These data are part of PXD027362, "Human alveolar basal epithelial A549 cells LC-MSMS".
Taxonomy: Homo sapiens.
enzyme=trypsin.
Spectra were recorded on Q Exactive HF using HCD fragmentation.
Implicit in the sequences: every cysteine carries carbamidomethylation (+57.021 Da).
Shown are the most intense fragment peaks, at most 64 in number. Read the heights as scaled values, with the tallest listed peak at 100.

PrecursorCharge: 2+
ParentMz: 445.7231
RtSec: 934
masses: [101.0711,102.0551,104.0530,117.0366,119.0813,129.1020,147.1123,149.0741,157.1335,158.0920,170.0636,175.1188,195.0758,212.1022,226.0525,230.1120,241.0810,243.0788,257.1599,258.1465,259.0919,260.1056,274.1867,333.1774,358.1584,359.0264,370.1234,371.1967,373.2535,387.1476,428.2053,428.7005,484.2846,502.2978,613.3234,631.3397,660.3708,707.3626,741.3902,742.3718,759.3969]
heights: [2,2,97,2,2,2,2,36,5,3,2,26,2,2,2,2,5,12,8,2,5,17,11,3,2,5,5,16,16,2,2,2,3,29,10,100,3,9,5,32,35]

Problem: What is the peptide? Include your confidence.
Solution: MQEEVVR 99%

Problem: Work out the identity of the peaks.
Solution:
101.0711 Imm-Q
102.0551 Imm-E
104.0530 Imm-M
158.0920 y1-NH3
175.1188 y1
241.0810 EE-H2O internal
243.0788 b2-NH3
257.1599 y2-NH3
259.0919 EE internal
260.1056 b2
274.1867 y2
358.1584 EEV internal
371.1967 y6-H2O(2+)
373.2535 y3
387.1476 QEE internal
484.2846 y4-H2O
502.2978 y4
613.3234 y5-H2O
631.3397 y5
741.3902 y6-H2O
742.3718 y6-NH3
759.3969 y6

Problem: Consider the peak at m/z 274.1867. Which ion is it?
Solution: The identity of the m/z 274.1867 peak is y2: the last 2 residues (VR), charge 1+.